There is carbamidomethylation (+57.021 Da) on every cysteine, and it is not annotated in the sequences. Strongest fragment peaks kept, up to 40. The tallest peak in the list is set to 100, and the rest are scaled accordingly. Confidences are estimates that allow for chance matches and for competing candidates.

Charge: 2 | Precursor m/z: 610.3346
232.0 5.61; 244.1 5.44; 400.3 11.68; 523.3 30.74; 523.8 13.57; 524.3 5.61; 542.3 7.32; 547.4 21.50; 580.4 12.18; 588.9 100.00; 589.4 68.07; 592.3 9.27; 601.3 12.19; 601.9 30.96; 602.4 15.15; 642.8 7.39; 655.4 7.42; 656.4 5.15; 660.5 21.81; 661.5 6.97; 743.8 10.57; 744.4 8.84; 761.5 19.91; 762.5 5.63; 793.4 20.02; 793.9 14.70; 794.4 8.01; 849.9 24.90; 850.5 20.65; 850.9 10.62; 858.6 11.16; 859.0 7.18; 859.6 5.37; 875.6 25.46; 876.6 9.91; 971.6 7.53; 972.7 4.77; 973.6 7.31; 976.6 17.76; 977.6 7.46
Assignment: [+43.0058]-MGLNTLFRPK
Posterior probability: 85%
Alternatives: none
Formula: C54H90N16O14S
Share of listed intensity explained: 37%
Residues whose order the peaks leave open: P9-K10
Ion assignments: y2 +PK 244.1 | y3 +R 400.3 | y4 +F 547.4 | y5 +L 660.5 | y6 +T 761.5 | y7 +N 875.6 | y9++ +GL 523.3 | b2 +[+43.0058]-MG 232.0 | b8 976.6 | y7-NH3 858.6 | y8-NH3 971.6 | b5-H2O 542.3 | b6-H2O 655.4 | p-H2O++ 601.3 | y5 iso1 661.5 | y6 iso1 762.5 | y7 iso1 876.6 | y8-NH3 iso1 972.7 | b8 iso1 977.6

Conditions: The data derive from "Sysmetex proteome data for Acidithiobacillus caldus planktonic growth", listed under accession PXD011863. The sample was prepared from Acidithiobacillus caldus. Recorded for this sample: material: planktonic cells. The proteins had been digested by trypsin. The experiment used LTQ Orbitrap Elite as its mass spectrometer. Fragment tolerance: 0.5 m/z.